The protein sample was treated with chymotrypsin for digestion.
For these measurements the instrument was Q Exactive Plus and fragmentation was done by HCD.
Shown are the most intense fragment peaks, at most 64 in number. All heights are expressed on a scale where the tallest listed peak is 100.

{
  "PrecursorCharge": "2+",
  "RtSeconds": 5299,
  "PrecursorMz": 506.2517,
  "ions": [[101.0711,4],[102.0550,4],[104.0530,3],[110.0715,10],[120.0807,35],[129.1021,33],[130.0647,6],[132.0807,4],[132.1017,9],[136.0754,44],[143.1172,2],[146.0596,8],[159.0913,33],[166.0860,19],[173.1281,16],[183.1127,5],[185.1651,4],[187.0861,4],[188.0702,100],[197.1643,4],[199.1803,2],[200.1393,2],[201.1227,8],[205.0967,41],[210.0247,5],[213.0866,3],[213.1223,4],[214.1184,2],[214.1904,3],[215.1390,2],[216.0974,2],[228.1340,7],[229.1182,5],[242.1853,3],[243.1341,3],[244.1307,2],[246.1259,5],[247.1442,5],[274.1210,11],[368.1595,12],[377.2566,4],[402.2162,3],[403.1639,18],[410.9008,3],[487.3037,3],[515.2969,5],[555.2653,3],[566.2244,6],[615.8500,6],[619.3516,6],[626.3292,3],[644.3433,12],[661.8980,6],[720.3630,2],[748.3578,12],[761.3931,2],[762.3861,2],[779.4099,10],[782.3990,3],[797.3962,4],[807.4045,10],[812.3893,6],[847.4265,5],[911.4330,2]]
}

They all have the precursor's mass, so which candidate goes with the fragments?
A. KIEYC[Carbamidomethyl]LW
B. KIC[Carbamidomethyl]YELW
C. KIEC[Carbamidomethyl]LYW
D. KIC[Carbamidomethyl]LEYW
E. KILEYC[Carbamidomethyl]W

Result: D, KIC[Carbamidomethyl]LEYW. b and y ions matched: 3 for A, 4 for B, 5 for C, 7 for D and 3 for E.

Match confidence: 99%
Peak annotations:
| m/z | ion |
|---|---|
| 136.08 | immonium Y |
| 205.10 | y1 |
| 159.09 | immonium W |
| 403.16 | internal-C[Carbamidomethyl]LE |
| 644.34 | b5 |
| 368.16 | y2 |
| 807.40 | b6 |
| 779.41 | a6 |
| 566.22 | internal-C[Carbamidomethyl]LEY |
| 515.30 | b4 |
| 187.09 | y1-H2O |
| 102.06 | immonium E |
| 214.19 | a2 |
| 402.22 | b3 |
| 626.33 | b5-H2O |
| 242.19 | b2 |
| 487.30 | a4 |